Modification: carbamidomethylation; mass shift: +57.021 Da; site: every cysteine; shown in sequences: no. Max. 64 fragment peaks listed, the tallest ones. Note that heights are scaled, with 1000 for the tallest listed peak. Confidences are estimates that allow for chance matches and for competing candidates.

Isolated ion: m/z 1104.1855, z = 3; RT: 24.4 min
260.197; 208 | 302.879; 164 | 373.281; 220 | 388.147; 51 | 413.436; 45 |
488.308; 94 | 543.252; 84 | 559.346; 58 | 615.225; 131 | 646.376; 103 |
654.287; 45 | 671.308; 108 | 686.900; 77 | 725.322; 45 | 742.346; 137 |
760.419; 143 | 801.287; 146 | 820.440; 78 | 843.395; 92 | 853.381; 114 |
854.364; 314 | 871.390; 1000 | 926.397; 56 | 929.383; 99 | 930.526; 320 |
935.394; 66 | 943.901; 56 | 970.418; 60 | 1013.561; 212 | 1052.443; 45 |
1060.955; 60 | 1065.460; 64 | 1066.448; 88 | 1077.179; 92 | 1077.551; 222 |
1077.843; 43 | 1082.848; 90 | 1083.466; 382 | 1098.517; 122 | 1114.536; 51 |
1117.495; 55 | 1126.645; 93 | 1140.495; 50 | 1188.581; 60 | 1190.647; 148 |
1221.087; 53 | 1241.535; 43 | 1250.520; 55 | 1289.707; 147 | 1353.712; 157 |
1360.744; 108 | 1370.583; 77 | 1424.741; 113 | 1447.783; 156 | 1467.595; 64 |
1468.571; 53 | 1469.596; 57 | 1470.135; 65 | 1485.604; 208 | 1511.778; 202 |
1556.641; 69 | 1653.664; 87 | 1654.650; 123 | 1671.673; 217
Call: QREEQAEPDGTEDADKSAYLM(ox)GLNSADLLK - very strong
Modified residues: oxidation on M21 | Chemical formula: C137H220N38O55S | Monoisotopic mass: 3309.5307 Da | Cleavages seen: 23 of 29 | Protein: Myosin-6 (Myh6, Q02566) | Organism: Mus musculus | Residues whose order the peaks leave open: Q1-E4, P8-D9, G22-L23, L29-K30
Explained peaks:
260.197; 208 y2 | 302.879; 164 ? | 373.281; 220 y3 | 388.147; 51 internal-NSAD | 413.436; 45 ? |
488.308; 94 y4 | 543.252; 84 b4 | 559.346; 58 y5 | 615.225; 131 internal-PDGTED | 646.376; 103 y6 |
654.287; 45 b5-NH3 | 671.308; 108 b5 | 686.900; 77 ? | 725.322; 45 b6-NH3 | 742.346; 137 b6 |
760.419; 143 y7 | 801.287; 146 ? | 820.440; 78 y15^2+ | 843.395; 92 a7 | 853.381; 114 b7-H2O |
854.364; 314 b7-NH3 | 871.390; 1000 b7 | 926.397; 56 ? | 929.383; 99 ? | 930.526; 320 y9 |
935.394; 66 b17-NH3^2+ | 943.901; 56 b17^2+ | 970.418; 60 b18-H2O^2+ | 1013.561; 212 y10-CH4SO | 1052.443; 45 b19-NH3^2+ |
1060.955; 60 b19^2+ | 1065.460; 64 b9-H2O | 1066.448; 88 b9-NH3 | 1077.179; 92 ? | 1077.551; 222 y10 |
1077.843; 43 ? | 1082.848; 90 prec-CH4SO^3+ | 1083.466; 382 b9 | 1098.517; 122 prec-NH3^3+ | 1114.536; 51 y21^2+ |
1117.495; 55 b20^2+ | 1126.645; 93 y11-CH4SO | 1140.495; 50 b10 | 1188.581; 60 ? | 1190.647; 148 y11 |
1221.087; 53 ? | 1241.535; 43 b11 | 1250.520; 55 ? | 1289.707; 147 y12-CH4SO | 1353.712; 157 y12 |
1360.744; 108 y13-CH4SO | 1370.583; 77 b12 | 1424.741; 113 y13 | 1447.783; 156 y14-CH4SO | 1467.595; 64 b13-H2O |
1468.571; 53 b13-NH3 | 1469.596; 57 ? | 1470.135; 65 ? | 1485.604; 208 b13 | 1511.778; 202 y14 |
1556.641; 69 b14 | 1653.664; 87 b15-H2O | 1654.650; 123 b15-NH3 | 1671.673; 217 b15

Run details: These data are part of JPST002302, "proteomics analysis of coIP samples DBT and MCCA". The biological source of the sample is Mus musculus. The sample: genotype: wild type; treatment: IgG control pull-down. Enzymatic digestion was performed using trypsin. Fragment spectra were generated by HCD and measured on Q Exactive.